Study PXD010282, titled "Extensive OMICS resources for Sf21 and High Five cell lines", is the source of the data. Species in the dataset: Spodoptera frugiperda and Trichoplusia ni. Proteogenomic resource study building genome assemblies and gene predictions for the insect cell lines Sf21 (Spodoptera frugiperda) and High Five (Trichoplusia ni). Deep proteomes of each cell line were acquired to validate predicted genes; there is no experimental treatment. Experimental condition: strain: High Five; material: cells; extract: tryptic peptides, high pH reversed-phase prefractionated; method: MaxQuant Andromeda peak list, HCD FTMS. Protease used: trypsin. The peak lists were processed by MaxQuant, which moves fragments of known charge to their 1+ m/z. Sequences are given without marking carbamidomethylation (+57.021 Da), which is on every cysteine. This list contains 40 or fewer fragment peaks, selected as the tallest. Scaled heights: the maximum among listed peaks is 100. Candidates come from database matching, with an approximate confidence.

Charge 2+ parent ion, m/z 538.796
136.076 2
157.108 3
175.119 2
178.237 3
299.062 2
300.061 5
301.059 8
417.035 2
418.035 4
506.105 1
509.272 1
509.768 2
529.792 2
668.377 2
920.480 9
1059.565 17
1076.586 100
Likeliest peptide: RPLTEAYAR [90%]
Elemental formula: C47H77N15O14; Intensity explained: 73%; Backbone bonds with an ion: 3 of 8; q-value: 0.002; Source protein: Nuclear pore complex protein Nup133 (LOC113492995, A0A7E5VE26); Position in protein: 293-301; Stretches of unproven order: P2-A6, Y7-A8
Matched peaks: 136.076 (Imm-Y), 157.108 (y1-H2O), 175.119 (y1), 529.792 (precursor-H2O++), 668.377 (b6), 920.480 (y8), 1076.586 (precursor)